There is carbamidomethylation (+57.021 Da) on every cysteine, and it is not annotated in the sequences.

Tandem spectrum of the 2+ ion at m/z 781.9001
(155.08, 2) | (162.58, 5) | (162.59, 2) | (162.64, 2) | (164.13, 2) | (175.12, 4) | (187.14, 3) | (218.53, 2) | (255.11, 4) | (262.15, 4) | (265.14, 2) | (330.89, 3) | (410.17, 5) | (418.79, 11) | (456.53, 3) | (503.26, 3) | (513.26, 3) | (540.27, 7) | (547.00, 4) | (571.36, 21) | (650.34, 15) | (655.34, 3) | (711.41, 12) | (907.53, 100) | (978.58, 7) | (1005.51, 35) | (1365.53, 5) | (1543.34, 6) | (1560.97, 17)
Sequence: LTNGTAPVAS[+79.9663]PVLSR [99%]
Mods: phosphorylation on S10
Bonds covered: 5 of 14
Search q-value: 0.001
Order taken from the database: L1-A6, V8-S10, P11-L13
Fragment annotation: 175.12 is y1+, 262.15 is y2+, 571.36 is y5+, 1005.51 is y9+, 503.26 is y9++, 655.34 is b7+, 711.41 is y7-H3PO4+, 907.53 is y9-H3PO4+, 978.58 is y10-H3PO4+, 540.27 is b6-H2O+, 187.14 is a2+

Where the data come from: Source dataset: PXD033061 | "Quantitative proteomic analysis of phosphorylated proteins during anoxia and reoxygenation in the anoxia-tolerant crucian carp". The sample was sourced from Carassius carassius. Sample details: material: brain; extract: phosphopeptides (TiO2 enrichment). Proteins were proteolysed with trypsin. Instrument of acquisition: Q Exactive.